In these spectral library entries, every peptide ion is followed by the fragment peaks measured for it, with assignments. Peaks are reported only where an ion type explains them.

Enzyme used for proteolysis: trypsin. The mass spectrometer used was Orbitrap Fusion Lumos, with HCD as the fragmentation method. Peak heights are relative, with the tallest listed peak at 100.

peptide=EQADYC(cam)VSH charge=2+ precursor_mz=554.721
110.07	7	imm(H)
136.08	11	imm(Y)
156.08	28	y(1)
225.10	13	y(2)-H2O
240.10	100	b(2)-H2O
241.08	9	b(2)-NH3
243.11	66	y(2)
258.11	20	b(2)
311.13	20	b(3)-H2O
333.14	7	y(5)²⁺
342.18	31	y(3)
426.16	23	b(4)-H2O
439.13	5	int DYC(cam)
481.20	17	y(8)-H2O²⁺
502.21	53	y(4)
665.27	58	y(5)
780.30	56	y(6)
851.33	72	y(7)
962.36	6	y(8)-NH3
ID confidence: 99%

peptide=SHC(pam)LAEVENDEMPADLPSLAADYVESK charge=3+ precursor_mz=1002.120
225.10	13	b(2)
234.14	13	y(2)
258.11	8	int AAD
284.12	73	int PAD
345.17	8	y(3)-H2O
359.12	9	int END
369.21	22	int PSLA
397.21	9	int PADL
399.14	10	b(3)
415.16	9	int MPAD
555.27	16	int PSLAAD
583.26	15	b(5)
585.25	15	b(10)²⁺
590.30	12	y(11)²⁺
625.32	19	y(5)
712.31	32	b(6)
740.34	8	y(6)
783.38	9	a(7)
811.38	42	b(7)
882.42	27	y(8)
940.41	17	b(8)
1082.53	17	y(10)
1169.48	14	b(10)
1179.58	100	y(11)
1298.53	37	b(11)
1429.56	37	b(12)
1575.78	33	y(15)
ID confidence: 90%

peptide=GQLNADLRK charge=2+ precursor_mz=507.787
129.10	11	y(1)-H2O
130.09	6	y(1)-NH3
147.11	10	y(1)
158.09	5	a(2)
169.06	50	b(2)-NH3
186.09	96	b(2)
228.13	5	int LN
299.17	13	b(3)
303.21	7	y(2)
358.71	7	y(6)²⁺
406.73	5	y(7)-NH3²⁺
413.22	4	b(4)
415.25	29	y(7)²⁺
416.30	45	y(3)
426.22	4	b(8)-NH3²⁺
467.23	6	b(5)-NH3
470.27	7	y(8)-H2O²⁺
470.76	11	y(8)-NH3²⁺
499.28	17	prec-NH3²⁺
531.32	16	y(4)
602.36	32	y(5)
699.38	18	y(6)-NH3
716.40	99	y(6)
812.46	13	y(7)-NH3
829.49	100	y(7)
868.47	4	b(8)
ID confidence: 99%